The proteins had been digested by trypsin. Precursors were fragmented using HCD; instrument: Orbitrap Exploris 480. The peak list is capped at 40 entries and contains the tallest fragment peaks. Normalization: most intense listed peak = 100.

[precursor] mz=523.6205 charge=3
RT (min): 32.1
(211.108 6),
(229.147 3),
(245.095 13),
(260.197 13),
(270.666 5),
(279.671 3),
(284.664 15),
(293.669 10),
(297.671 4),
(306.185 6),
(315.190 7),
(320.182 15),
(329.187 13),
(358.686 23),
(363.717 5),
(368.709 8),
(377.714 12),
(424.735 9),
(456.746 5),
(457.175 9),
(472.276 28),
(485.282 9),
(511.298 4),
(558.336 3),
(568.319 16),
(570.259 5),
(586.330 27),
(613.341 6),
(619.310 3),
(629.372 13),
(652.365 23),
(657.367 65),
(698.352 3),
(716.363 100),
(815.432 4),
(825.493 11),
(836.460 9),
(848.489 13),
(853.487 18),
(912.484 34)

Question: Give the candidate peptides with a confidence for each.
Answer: SRLQTAPVPM[+15.9949]PDLK (confidence 0.99)

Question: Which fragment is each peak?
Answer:
245.095 internal PM[+15.9949]
260.197 y2+
284.664 b5-H2O++
293.669 b5++
320.182 b6-H2O++
329.187 b6++
358.686 y6++
368.709 b7-H2O++
377.714 b7++
456.746 y8++
457.175 internal PM[+15.9949]PD
472.276 y4+
485.282 b4+
558.336 a5+
568.319 b5-H2O+
570.259 internal PM[+15.9949]PDL
586.330 b5+
619.310 y5+
629.372 a6+
652.365 y6-CH4SO+
657.367 b6+
698.352 y6-H2O+
716.363 y6+
815.432 y7+
825.493 a8+
836.460 b8-NH3+
848.489 y8-CH4SO+
853.487 b8+
912.484 y8+